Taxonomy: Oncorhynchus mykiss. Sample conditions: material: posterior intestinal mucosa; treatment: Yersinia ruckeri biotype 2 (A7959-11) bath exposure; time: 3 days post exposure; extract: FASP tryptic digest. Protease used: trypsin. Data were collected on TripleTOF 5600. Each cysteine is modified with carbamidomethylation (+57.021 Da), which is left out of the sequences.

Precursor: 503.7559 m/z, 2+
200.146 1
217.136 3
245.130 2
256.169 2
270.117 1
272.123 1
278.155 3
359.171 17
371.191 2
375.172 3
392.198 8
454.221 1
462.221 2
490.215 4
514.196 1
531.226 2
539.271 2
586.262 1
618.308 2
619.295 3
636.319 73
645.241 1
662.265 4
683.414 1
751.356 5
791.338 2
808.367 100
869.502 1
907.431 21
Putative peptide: VVGDPFNMK
ID confidence: 99%
PTMs: none; Elemental formula: C45H71N11O13S; Calculated monoisotopic mass: 1005.4954 Da; Precursor error: +1.9 ppm; Backbone bonds with an ion: 7 of 8; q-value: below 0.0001; Precursor neutral mass: 1005.497 Da
Assigned peaks: 217.136 (int. PF-CO), 245.130 (int. PF), 256.169 (b3), 272.123 (int. VGD), 278.155 (y2), 359.171 (int. PFN), 371.191 (b4), 375.172 (y3-NH3), 392.198 (y3), 454.221 (y8 2+), 490.215 (int. PFNM), 539.271 (y4), 619.295 (y5-NH3), 636.319 (y5), 751.356 (y6), 791.338 (y7-NH3), 808.367 (y7), 907.431 (y8)